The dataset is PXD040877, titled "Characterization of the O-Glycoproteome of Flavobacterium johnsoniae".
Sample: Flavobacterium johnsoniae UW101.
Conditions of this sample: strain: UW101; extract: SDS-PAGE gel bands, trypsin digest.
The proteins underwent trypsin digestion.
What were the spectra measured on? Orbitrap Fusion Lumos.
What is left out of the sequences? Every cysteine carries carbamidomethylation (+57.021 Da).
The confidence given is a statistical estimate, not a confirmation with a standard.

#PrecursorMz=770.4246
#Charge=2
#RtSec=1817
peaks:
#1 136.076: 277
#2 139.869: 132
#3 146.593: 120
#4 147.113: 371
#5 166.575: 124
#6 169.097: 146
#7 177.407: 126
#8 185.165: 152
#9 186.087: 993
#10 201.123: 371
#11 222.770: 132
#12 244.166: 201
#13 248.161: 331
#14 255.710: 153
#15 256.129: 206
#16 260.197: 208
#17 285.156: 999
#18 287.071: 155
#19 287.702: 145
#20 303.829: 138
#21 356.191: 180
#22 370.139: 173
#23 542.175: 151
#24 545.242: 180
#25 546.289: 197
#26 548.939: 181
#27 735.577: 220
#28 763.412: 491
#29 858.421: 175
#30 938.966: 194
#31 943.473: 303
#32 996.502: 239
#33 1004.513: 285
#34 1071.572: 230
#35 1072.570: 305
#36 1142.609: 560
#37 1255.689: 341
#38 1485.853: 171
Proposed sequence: GQVIAKDEYLYLK
Match probability: 99%
PTMs: none | Precursor mass error: +0.1 ppm | Intensity explained: 48% | Cleavages seen: 8 of 12 | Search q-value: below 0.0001 | Source protein: Leucine-rich repeat-containing protein, typical subtype (Fjoh_3247, A5FEV4) | Residues: 1734-1746 | Organism: Flavobacterium johnsoniae | Precursor neutral mass: 1538.835 Da
Peak annotations:
| m/z | ion |
|---|---|
| 136.076 | Y immonium |
| 147.113 | y1 |
| 186.087 | b2 |
| 260.197 | y2 |
| 285.156 | b3 |
| 943.473 | y7 |
| 1004.513 | b9 |
| 1071.572 | y8 |
| 1072.570 | y8 M+1 |
| 1142.609 | y9 |
| 1255.689 | y10 |